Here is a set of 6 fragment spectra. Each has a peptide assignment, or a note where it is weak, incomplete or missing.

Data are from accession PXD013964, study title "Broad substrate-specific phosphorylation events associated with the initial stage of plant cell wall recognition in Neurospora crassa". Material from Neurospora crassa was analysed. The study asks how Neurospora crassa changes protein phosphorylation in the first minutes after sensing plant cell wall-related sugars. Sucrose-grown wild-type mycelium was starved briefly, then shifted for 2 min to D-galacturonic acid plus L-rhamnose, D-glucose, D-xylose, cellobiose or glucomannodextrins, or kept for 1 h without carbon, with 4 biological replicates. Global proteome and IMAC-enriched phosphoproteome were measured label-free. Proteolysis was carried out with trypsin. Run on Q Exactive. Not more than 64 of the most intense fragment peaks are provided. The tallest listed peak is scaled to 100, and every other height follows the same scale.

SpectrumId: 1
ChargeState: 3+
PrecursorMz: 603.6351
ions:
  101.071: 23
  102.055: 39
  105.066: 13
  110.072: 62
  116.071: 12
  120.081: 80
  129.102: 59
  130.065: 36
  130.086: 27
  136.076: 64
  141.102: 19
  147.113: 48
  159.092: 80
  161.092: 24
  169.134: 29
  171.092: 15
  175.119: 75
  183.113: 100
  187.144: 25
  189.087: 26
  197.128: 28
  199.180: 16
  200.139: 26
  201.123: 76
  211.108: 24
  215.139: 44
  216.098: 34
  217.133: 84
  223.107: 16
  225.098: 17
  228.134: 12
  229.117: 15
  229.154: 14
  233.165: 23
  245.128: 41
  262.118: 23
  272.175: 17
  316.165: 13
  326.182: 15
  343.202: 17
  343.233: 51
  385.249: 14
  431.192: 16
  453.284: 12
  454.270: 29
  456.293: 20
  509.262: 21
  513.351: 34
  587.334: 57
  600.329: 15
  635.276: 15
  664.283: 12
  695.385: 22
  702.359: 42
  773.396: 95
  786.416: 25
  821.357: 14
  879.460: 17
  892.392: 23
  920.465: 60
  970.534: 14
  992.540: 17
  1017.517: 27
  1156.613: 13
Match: EVEASHWALWEQPVK
ID confidence: very strong
Not ruled out: none in contention
Protein: Epoxide hydrolase (NCU00350, Q7RZL5)
Interpreted peaks: 147.113 (y1+); 343.233 (y3+); 600.329 (y5+); 786.416 (y6+); 970.534 (y8+); 1156.613 (y9+); 229.117 (b2+); 129.102 (y1-H2O+); 130.086 (y1-NH3+); 229.154 (y2-NH3+); 453.284 (y4-H2O+); 454.270 (y4-NH3+); 211.108 (b2-H2O+); 635.276 (b6-H2O+); 821.357 (b7-H2O+); 892.392 (b8-H2O+); 102.055 (a1+); 201.123 (a2+); 101.071 (imm. Q); 110.072 (imm. H); 159.092 (imm. W)

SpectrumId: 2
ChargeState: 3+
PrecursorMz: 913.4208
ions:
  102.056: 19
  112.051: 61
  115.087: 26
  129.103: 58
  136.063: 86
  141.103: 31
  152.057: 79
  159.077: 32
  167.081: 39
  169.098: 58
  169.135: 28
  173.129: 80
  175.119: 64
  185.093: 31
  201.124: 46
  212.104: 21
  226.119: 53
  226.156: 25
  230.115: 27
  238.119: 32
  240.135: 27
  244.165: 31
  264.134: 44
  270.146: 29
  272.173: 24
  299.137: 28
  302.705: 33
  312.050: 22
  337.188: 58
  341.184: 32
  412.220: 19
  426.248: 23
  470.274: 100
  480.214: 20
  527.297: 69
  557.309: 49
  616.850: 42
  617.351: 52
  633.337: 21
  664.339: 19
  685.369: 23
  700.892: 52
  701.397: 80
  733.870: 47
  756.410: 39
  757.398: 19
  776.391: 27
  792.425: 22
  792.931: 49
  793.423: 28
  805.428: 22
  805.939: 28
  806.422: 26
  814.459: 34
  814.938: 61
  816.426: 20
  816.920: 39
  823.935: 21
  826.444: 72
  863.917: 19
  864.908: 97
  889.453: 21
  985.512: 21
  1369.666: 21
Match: SISAASAESSTIS[Phospho]PPASEASAAQSPPTR
ID confidence: very weak
Not ruled out: SIS[Phospho]AASAESSTISPPASEASAAQSPPTR - very weak; SISAAS[Phospho]AESSTISPPASEASAAQSPPTR - very weak; SISAASAES[Phospho]STISPPASEASAAQSPPTR - very weak
The peaks do not settle the modification site.
Interpreted peaks, assuming the first: 175.119 (y1+); 470.274 (y4+); 557.309 (y5+); 685.369 (y6+); 756.410 (y7+); 985.512 (y10+); 1369.666 (y14+); 733.870 (y15++); 201.124 (b2+); 864.908 (y17-H2O++); 270.146 (b3-H2O+); 341.184 (b4-H2O+); 412.220 (b5-H2O+); 173.129 (a2+); 212.104 (int. SAA-H2O); 230.115 (int. SAA); 102.056 (imm. E)

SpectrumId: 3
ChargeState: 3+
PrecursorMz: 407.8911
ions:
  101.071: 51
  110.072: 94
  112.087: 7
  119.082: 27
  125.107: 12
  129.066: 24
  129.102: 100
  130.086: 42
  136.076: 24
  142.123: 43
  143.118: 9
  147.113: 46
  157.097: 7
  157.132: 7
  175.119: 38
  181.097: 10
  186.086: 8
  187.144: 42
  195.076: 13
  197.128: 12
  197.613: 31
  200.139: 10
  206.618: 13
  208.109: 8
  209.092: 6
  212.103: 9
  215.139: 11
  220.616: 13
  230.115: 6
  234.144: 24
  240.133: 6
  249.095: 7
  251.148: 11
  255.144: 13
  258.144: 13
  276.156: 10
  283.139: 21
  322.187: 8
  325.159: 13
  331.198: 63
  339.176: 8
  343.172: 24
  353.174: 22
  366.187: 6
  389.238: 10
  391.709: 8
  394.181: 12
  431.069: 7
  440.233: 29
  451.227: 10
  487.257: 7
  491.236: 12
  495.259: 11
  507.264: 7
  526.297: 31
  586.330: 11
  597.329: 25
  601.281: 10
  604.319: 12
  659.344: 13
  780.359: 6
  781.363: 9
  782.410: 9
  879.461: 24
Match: LTQPGQAHLEK
ID confidence: very strong
Not ruled out: none in contention
Protein: Nucleoside diphosphate kinase (ndk-1, Q9UUY8)
Interpreted peaks: 147.113 (y1+); 276.156 (y2+); 389.238 (y3+); 526.297 (y4+); 597.329 (y5+); 782.410 (y7+); 391.709 (y7++); 879.461 (y8+); 440.233 (y8++); 215.139 (b2+); 129.102 (y1-H2O+); 130.086 (y1-NH3+); 258.144 (y2-H2O+); 255.144 (y4-NH3++); 495.259 (y9-H2O++); 197.128 (b2-H2O+); 187.144 (a2+); 283.139 (int. QPG); 322.187 (int. AHL); 394.181 (int. GQAH); 451.227 (int. AHLE); 491.236 (int. PGQAH); 604.319 (int. PGQAHL); 101.071 (imm. Q); 110.072 (imm. H)

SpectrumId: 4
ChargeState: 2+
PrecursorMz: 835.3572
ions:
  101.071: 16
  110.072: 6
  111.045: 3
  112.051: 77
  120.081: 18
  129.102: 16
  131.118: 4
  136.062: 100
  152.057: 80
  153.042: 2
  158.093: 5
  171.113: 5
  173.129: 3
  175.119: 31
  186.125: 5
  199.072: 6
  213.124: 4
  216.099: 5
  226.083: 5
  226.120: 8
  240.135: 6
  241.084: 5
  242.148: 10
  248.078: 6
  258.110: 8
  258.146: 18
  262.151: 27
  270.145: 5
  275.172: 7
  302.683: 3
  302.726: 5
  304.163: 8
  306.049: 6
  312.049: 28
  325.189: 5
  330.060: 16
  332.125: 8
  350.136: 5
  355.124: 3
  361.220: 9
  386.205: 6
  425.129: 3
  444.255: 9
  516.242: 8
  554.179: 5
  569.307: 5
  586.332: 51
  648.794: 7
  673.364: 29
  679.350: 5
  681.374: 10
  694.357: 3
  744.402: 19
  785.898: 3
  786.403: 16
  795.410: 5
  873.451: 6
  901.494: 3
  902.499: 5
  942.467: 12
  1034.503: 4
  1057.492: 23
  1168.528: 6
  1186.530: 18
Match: SGLQEDS[Phospho]EASPQVSR
ID confidence: very strong
Not ruled out: none in contention
Protein: Enhancer of mRNA-decapping protein 3 (NCU00427, Q7RXT2)
Interpreted peaks: 175.119 (y1+); 262.151 (y2+); 361.220 (y3+); 586.332 (y5+); 673.364 (y6+); 744.402 (y7+); 873.451 (y8+); 258.146 (b3+); 386.205 (b4+); 158.093 (y1-NH3+); 569.307 (y5-NH3+); 942.467 (y9-H3PO4+); 1057.492 (y10-H3PO4+); 1186.530 (y11-H3PO4+); 240.135 (b3-H2O+); 325.189 (int. PQV); 101.071 (imm. Q)

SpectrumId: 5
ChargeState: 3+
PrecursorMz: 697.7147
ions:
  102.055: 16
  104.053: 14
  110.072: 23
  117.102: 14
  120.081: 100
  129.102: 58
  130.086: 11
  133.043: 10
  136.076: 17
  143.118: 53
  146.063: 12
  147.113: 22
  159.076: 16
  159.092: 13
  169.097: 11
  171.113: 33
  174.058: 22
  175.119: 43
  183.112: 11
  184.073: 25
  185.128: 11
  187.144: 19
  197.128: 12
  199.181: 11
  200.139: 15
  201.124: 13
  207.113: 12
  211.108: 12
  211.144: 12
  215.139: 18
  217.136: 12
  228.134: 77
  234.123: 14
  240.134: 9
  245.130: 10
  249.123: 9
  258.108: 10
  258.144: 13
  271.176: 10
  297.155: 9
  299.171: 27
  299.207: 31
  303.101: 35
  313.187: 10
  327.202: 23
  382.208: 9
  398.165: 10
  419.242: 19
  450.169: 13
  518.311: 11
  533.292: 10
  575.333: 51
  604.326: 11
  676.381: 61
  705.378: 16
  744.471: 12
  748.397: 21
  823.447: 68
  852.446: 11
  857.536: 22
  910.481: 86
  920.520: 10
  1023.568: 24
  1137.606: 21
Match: GIGVVSAADALNLSFTGVMLR
ID confidence: very strong
Not ruled out: none in contention
Protein: NADH-ubiquinone oxidoreductase 49 kDa subunit, mitochondrial (nuo-49, P22142)
Interpreted peaks: 175.119 (y1+); 419.242 (y3+); 518.311 (y4+); 575.333 (y5+); 676.381 (y6+); 823.447 (y7+); 910.481 (y8+); 1023.568 (y9+); 1137.606 (y10+); 171.113 (b2+); 228.134 (b3+); 327.202 (b4+); 271.176 (y2-NH3+); 143.118 (a2+); 200.139 (a3+); 299.207 (a4+); 159.076 (int. SA); 183.112 (int. LS-H2O); 185.128 (int. AL); 201.124 (int. LS); 217.136 (int. ML-CO); 240.134 (int. VSA-H2O); 245.130 (int. ML); 249.123 (int. FT); 258.108 (int. AAD); 258.144 (int. VSA); 299.171 (int. ALN); 104.053 (imm. M); 120.081 (imm. F)

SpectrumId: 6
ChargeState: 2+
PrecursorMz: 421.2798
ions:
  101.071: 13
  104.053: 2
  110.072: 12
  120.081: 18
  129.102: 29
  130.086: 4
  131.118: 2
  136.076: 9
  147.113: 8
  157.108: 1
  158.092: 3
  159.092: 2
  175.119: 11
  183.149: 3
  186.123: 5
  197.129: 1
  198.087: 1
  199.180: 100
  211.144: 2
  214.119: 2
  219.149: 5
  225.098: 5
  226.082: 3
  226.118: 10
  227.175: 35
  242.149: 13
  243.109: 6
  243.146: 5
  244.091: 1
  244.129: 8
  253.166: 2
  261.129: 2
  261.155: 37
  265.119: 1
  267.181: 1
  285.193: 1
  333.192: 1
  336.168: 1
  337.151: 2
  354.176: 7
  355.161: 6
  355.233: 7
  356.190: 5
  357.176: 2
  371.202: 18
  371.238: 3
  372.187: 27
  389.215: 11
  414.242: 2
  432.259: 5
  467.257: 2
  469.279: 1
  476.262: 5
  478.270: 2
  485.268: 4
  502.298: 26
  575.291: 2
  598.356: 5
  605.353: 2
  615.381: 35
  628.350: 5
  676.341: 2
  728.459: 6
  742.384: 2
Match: IIILQNK
ID confidence: very strong
Not ruled out: none in contention
Protein: Eukaryotic translation initiation factor 2 subunit gamma (NCU02810, Q7SEK4)
Interpreted peaks: 147.113 (y1+); 261.155 (y2+); 389.215 (y3+); 502.298 (y4+); 615.381 (y5+); 728.459 (y6+); 227.175 (b2+); 129.102 (y1-H2O+); 130.086 (y1-NH3+); 243.146 (y2-H2O+); 244.129 (y2-NH3+); 371.202 (y3-H2O+); 372.187 (y3-NH3+); 485.268 (y4-NH3+); 598.356 (y5-NH3+); 199.180 (a2+); 242.149 (int. LQ); 243.109 (int. QN); 355.233 (int. ILQ); 356.190 (int. LQN); 469.279 (int. ILQN); 101.071 (imm. Q)